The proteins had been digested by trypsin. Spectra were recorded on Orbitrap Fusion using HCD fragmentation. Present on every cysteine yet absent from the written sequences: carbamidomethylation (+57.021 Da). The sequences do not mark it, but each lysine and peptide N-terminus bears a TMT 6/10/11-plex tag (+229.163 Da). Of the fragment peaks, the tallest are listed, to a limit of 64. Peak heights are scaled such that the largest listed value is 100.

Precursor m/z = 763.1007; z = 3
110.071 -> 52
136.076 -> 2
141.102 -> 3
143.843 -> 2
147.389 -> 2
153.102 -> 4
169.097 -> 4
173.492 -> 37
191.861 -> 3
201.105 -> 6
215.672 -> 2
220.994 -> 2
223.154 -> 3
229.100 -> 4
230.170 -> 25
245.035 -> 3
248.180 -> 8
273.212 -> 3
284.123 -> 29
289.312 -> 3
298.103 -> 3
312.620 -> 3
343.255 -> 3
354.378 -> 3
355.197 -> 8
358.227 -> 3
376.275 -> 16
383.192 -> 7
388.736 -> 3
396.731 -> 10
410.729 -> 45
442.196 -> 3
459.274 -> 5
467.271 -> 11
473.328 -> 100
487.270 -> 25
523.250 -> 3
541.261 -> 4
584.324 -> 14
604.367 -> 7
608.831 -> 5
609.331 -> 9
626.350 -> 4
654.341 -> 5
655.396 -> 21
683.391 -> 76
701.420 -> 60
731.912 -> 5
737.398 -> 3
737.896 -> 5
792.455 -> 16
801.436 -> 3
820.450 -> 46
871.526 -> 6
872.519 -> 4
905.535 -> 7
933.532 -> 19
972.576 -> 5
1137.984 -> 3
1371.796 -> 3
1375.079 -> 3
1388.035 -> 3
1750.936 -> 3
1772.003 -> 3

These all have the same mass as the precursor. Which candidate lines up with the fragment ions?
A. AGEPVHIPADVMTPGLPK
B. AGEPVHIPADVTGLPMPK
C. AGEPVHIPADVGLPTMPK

Candidate B: AGEPVHIPADVTGLPMPK. Matched b and y fragment ions: 12 for A, 16 for B and 13 for C.

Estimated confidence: 99%
Assignments:
376.275  y1+ +K
473.328  y2+ +P
604.367  y3+ +M
701.420  y4+ +P
871.526  y6+ +GL
972.576  y7+ +T
358.227  b2+ +AG
487.270  b3+ +E
584.324  b4+ +P
683.391  b5+ +V
820.450  b6+ +H
410.729  b6++
933.532  b7+ +I
467.271  b7++
608.831  b10++ +PAD
737.398  b13++ +VTG
273.212  a1+
459.274  a3+
655.396  a5+
792.455  a6+
905.535  a7+
141.102  internal-PA-CO
169.097  internal-PA
201.105  internal-PM-CO
229.100  internal-PM
284.123  internal-GEP
383.192  internal-GEPV
541.261  internal-PADVTG
110.071  immonium H
230.170  intact tag
737.896  b13++ isotope